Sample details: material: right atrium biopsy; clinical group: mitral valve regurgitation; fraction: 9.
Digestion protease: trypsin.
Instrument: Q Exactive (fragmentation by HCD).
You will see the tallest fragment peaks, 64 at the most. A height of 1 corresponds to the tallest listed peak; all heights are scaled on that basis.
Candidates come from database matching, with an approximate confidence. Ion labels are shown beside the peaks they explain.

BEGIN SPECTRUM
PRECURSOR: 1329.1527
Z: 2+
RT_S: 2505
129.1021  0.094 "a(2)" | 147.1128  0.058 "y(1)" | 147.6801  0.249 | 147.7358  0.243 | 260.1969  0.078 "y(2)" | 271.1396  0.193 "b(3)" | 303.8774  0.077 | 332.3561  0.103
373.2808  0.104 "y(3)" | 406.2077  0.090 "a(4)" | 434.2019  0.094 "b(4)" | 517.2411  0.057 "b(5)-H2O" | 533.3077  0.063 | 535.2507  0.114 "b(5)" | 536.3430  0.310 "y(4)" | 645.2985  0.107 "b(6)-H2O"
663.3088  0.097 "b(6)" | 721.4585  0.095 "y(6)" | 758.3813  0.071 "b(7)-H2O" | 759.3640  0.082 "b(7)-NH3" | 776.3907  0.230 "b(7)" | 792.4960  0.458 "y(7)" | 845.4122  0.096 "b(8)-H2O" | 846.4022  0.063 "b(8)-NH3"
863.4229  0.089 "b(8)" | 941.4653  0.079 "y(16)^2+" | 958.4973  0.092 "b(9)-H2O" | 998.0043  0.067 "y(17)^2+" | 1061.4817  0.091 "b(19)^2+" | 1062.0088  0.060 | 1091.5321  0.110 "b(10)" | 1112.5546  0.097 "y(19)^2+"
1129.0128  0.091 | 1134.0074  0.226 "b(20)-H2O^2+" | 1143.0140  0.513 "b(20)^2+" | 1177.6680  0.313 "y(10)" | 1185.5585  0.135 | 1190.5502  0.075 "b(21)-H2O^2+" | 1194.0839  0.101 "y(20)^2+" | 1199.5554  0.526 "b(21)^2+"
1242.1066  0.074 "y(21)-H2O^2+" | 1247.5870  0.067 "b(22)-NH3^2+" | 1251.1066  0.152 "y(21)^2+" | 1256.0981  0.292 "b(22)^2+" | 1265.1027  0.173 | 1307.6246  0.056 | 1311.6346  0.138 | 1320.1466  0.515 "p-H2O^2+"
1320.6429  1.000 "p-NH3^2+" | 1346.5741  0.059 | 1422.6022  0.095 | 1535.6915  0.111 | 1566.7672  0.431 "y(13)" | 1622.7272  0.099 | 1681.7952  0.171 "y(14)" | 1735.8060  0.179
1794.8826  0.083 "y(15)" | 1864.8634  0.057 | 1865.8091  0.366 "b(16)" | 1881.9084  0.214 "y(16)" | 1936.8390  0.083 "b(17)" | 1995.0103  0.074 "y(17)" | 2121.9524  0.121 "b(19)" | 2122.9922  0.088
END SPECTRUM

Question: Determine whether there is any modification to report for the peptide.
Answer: Yes, list carbamidomethylation on C12.

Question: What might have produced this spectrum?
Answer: GVNYTQLSIDNC[+57.0215]DRNDAGKYILK, probability 99%

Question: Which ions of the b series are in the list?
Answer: b3, b4, b5, b6, b7, b8, b10, b16, b17, b19, b20, b21 and b22.

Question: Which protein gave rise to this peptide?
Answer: Titin (TTN, Q8WZ42), residues 25001 to 25023.